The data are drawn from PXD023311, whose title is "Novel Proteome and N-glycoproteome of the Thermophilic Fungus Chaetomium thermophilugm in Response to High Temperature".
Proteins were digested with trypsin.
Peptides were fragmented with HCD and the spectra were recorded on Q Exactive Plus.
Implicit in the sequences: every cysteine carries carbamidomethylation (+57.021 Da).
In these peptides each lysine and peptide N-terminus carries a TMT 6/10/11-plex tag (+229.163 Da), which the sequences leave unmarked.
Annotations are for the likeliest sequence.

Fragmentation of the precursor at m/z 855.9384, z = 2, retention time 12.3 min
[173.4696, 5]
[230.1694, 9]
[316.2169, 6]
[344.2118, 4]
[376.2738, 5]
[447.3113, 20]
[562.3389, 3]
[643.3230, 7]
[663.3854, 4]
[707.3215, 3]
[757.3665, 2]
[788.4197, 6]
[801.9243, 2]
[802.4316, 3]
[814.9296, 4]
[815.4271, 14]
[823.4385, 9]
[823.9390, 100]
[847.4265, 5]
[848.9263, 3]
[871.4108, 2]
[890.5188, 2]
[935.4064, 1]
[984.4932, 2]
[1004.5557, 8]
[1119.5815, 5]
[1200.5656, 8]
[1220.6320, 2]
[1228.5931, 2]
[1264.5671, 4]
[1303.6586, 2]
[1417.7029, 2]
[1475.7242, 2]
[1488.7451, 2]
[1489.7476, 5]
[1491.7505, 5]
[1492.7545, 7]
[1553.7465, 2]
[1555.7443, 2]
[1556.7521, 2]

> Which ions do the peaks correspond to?
- y1 +K, 376.2738
- y2 +A, 447.3113
- y3 +D, 562.3389
- y4 +T, 663.3854
- y6 +NL, 890.5188
- y7 +N, 1004.5557
- y8 +D, 1119.5815
- y9 +T, 1220.6320
- b1 +N, 344.2118
- b4 +M[+15.9949]TD, 707.3215
- b6 +NN, 935.4064
- b9 +LTD, 1264.5671
- y10-CH4SO, 1303.6586
- b4-CH4SO, 643.3230
- b5-CH4SO, 757.3665
- b6-CH4SO, 871.4108
- b7-CH4SO, 984.4932
- b9-CH4SO, 1200.5656
- a1, 316.2169
- p-CH4SO++, 823.9390
- p-NH3++, 847.4265
- whole tag, 230.1694

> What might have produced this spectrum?
- NM[+15.9949]TDNNLTDAK 0.99

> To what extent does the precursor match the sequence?
The deviation from the calculated m/z of 855.9403 is -2.2 ppm.